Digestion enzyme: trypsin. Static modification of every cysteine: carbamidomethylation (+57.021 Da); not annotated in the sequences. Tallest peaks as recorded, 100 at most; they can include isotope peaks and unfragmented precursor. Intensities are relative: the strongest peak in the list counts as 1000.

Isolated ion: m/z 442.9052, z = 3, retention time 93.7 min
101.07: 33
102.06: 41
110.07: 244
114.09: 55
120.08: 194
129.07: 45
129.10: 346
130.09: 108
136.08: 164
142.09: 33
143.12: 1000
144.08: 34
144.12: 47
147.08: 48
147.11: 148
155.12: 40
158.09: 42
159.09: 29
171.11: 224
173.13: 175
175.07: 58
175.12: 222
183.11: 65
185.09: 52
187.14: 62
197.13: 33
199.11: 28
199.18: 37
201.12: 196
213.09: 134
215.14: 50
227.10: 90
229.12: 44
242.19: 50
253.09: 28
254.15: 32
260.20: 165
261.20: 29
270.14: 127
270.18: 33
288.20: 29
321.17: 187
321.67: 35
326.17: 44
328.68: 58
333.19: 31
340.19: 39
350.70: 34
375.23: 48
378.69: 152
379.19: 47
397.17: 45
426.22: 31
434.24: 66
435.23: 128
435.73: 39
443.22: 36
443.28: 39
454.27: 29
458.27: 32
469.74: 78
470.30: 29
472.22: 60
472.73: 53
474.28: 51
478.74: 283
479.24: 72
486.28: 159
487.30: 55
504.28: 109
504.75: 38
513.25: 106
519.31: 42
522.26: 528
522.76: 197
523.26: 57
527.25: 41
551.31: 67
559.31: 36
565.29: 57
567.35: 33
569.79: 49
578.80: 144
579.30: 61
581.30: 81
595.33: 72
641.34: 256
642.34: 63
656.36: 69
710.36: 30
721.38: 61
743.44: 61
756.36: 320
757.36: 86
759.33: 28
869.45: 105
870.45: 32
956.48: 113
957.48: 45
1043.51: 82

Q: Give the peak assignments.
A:
* 110.07 = immonium H
* 143.12 = a_2
* 144.12 = a_2 M+1
* 147.08 = SS-CO internal
* 158.09 = y_1-NH3
* 171.11 = b_2
* 173.13 = LS-CO internal
* 175.07 = SS internal
* 175.12 = y_1
* 183.11 = LS-H2O internal
* 201.12 = LS internal
* 229.12 = LD internal
* 253.09 = DH internal
* 288.20 = y_2
* 321.17 = y_5++
* 321.67 = y_5++ M+1
* 375.23 = y_3
* 378.69 = y_6++
* 379.19 = y_6++ M+1
* 426.22 = y_7-H2O++
* 435.23 = y_7++
* 435.73 = y_7++ M+1
* 469.74 = y_8-H2O++
* 478.74 = y_8++
* 479.24 = y_8++ M+1
* 504.28 = y_4
* 513.25 = y_9-H2O++
* 522.26 = y_9++
* 522.76 = y_9++ M+1
* 523.26 = y_9++ M+2
* 569.79 = y_10-H2O++
* 578.80 = y_10++
* 579.30 = y_10++ M+1
* 641.34 = y_5
* 642.34 = y_5 M+1
* 756.36 = y_6
* 757.36 = y_6 M+1
* 869.45 = y_7
* 870.45 = y_7 M+1
* 956.48 = y_8
* 957.48 = y_8 M+1
* 1043.51 = y_9

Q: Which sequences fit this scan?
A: GLLSSLDHT[Formyl]SIR - highly likely, 85%

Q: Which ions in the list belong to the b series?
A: b2.

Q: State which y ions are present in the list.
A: y1, y2, y3, y4, y5, y6, y7, y8, y9 and y10.

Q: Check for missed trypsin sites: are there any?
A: There are none.